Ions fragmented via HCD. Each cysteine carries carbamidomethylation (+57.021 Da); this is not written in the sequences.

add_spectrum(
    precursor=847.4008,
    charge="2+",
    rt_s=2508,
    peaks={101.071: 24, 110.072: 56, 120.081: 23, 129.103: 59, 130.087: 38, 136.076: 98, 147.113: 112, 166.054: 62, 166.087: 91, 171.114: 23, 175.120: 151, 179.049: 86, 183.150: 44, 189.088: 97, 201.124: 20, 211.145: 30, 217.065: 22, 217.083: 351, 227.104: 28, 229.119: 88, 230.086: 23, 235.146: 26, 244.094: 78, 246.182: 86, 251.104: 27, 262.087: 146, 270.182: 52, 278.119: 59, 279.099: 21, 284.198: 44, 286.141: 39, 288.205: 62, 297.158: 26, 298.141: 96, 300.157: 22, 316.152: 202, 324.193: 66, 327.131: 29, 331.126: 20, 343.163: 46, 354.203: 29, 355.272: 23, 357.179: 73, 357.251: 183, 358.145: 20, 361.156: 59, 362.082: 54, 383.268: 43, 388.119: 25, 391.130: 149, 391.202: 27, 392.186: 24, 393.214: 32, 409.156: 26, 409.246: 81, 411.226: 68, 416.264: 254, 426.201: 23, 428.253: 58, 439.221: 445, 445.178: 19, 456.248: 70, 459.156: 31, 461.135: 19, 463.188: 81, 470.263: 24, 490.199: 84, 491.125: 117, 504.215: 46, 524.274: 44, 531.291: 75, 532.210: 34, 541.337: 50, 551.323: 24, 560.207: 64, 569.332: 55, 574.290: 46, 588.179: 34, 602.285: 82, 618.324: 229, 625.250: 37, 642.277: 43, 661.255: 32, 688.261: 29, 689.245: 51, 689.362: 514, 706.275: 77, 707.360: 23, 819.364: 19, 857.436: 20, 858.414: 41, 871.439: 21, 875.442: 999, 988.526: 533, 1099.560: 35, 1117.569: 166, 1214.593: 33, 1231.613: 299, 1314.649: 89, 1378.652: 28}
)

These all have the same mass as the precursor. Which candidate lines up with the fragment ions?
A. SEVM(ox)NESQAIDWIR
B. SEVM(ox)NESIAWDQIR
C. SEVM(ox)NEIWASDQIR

The peptide is SEVM(ox)NEIWASDQIR (C). Count of matched b and y ions: 10 for A, 12 for B and 16 for C.

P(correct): 0.99
Ions assigned: y7 875.442; y8 988.526; y6 689.362; b2 217.083; y10 1231.613; y3 416.264; y5 618.324; b3 316.152; y9 1117.569; y1 175.120; int(M(ox)NE) 391.130; int(M(ox)N) 262.087; a2 189.088; b3-H2O 298.141; y11-CH4SO 1314.649; int(EV) 229.119; int(EVM(ox)N) 490.199; b4 463.188; int(NE) 244.094; b6 706.275; y4 531.291; int(NEI) 357.179; b5-NH3 560.207; y2 288.205; int(VM(ox)N) 361.156; b6-NH3 689.245; int(M(ox)NEI) 504.215; b6-CH4SO 642.277; y7-NH3 858.414; y9-H2O 1099.560; y10-NH3 1214.593; b6-H2O 688.261; y11 1378.652; immonium Q 101.071; int(SDQ) 331.126; int(EV-CO) 201.124; y7-H2O 857.436; b7 819.364; b4-H2O 445.178